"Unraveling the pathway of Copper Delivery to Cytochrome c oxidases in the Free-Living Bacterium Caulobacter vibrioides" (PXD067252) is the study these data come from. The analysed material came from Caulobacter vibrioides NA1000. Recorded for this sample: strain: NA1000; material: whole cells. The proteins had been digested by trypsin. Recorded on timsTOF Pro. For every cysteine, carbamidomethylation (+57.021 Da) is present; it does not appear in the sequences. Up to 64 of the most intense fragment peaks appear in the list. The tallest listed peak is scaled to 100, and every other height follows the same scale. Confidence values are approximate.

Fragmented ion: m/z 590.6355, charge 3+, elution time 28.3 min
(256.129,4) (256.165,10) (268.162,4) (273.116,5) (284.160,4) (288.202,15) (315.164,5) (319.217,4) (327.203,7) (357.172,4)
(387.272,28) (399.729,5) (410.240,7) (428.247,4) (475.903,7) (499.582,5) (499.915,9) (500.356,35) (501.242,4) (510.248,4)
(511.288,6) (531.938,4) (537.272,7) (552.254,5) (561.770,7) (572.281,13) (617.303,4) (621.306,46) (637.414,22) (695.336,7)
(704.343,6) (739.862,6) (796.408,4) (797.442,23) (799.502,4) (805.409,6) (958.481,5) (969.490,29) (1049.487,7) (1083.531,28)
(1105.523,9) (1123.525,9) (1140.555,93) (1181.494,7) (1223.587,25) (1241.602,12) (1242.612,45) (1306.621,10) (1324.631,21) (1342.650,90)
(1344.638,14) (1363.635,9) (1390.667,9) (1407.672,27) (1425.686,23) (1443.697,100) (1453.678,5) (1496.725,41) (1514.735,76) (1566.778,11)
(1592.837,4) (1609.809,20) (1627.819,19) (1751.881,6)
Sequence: AAIATTTGNGDCHLVLR, probability 0.99
Formula: C73H124N24O25S
Monoisotopic mass: 1768.8890 Da
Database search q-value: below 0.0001
Source protein: Phospho-2-dehydro-3-deoxyheptonate aldolase (CCNA_01463, A0A0H3C6M7)
Taxon: Caulobacter vibrioides
Residues the ladder does not order: G10-D11, L16-R17
Peak identities:
* 288.202 = y2
* 387.272 = y3
* 500.356 = y4
* 637.414 = y5
* 797.442 = y6
* 969.490 = y8
* 1083.531 = y9
* 1140.555 = y10
* 1241.602 = y11
* 621.306 = y11^2+
* 1342.650 = y12
* 1443.697 = y13
* 1514.735 = y14
* 1627.819 = y15
* 256.165 = b3
* 327.203 = b4
* 428.247 = b5
* 1123.525 = y10-NH3
* 561.770 = y10-H2O^2+
* 1223.587 = y11-H2O
* 1324.631 = y12-H2O
* 1425.686 = y13-H2O
* 1496.725 = y14-H2O
* 1609.809 = y15-H2O
* 805.409 = y15-H2O^2+
* 410.240 = b5-H2O
* 511.288 = b6-H2O
* 510.248 = internal CHLV